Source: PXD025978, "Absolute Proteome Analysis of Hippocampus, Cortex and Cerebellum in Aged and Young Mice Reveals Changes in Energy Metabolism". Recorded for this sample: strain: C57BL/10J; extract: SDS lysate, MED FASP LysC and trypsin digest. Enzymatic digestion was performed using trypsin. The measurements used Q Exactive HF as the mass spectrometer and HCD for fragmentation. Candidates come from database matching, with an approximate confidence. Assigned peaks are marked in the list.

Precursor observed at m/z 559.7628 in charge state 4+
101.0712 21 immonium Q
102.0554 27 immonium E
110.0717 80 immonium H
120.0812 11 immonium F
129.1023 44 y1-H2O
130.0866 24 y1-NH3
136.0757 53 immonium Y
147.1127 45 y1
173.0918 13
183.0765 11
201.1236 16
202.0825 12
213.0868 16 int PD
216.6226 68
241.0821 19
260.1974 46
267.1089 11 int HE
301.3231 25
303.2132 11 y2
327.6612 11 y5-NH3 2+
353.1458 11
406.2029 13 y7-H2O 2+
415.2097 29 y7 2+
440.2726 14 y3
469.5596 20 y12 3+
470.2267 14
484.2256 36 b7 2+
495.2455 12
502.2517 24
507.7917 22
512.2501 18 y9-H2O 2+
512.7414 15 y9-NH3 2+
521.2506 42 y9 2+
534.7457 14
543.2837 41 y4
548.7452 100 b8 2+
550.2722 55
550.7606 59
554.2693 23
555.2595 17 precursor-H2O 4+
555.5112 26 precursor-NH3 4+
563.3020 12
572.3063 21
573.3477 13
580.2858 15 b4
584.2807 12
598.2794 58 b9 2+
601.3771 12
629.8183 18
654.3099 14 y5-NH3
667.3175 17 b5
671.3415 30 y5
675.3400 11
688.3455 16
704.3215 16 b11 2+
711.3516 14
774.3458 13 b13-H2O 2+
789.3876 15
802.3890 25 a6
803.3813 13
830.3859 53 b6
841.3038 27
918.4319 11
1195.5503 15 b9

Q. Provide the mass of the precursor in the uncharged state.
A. 2235.022 Da, i.e. (m/z − 1.00728) × 4.

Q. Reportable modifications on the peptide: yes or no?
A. No, nothing to report.

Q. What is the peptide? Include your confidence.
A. RFFESYHEVPDGTQCHRK, 99%

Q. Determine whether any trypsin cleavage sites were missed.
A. 2, located after R1 and R17.

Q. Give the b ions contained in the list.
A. b4, b5, b6, b7, b8, b9 and b11.

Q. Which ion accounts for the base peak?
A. The ion b8 2+ accounts for m/z 548.7452: the first 8 residues (RFFESYHE), charge 2+.

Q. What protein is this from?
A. NADH dehydrogenase [ubiquinone] 1 alpha subcomplex subunit 11 (Ndufa11, Q9D8B4), residues 4 to 21.